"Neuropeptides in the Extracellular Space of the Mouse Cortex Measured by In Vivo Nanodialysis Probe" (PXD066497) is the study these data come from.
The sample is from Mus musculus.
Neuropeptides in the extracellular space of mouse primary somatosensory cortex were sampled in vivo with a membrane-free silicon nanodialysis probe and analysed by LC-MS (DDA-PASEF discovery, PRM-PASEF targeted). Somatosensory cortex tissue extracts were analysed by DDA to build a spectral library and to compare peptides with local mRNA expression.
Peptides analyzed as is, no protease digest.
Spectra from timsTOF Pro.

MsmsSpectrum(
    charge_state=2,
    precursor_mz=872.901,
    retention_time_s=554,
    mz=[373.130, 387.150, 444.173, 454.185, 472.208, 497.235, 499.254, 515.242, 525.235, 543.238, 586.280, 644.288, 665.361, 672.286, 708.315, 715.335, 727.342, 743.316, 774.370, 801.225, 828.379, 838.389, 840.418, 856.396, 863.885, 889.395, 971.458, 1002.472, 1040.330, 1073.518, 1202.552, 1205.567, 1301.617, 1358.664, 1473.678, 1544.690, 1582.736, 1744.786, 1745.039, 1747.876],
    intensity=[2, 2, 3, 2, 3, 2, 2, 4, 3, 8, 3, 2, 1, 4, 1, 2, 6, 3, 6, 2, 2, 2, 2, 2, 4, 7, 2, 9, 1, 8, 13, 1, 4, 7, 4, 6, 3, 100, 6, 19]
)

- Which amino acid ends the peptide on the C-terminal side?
  That is glycine (G).

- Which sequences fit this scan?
  AEADGVEALDSTSHAKSG
Estimated probability: 0.99
Runners-up: none close

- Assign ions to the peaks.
  387.15	b4
444.17	b5
499.25	y5
515.24	a6
525.24	b6-H2O
543.24	b6
586.28	y6
644.29	a7
672.29	b7
743.32	b8
774.37	y8
828.38	y17-H2O(2+)
838.39	b9-H2O
856.40	b9
863.89	precursor-H2O(2+)
889.40	y9
1002.47	y10
1073.52	y11
1202.55	y12
1301.62	y13
1358.66	y14
1473.68	y15
1544.69	y16
1582.74	b16
1744.79	precursor

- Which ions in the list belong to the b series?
  b4, b5, b6, b7, b8, b9 and b16.

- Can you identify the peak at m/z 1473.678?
  That peak, m/z 1473.678, is y15: the last 15 residues (DGVEALDSTSHAKSG), charge 1+.

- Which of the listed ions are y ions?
  y5, y6, y8, y9, y10, y11, y12, y13, y14, y15 and y16.

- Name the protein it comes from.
  Sortilin (Sort1, Q6PHU5), residues 797 to 814.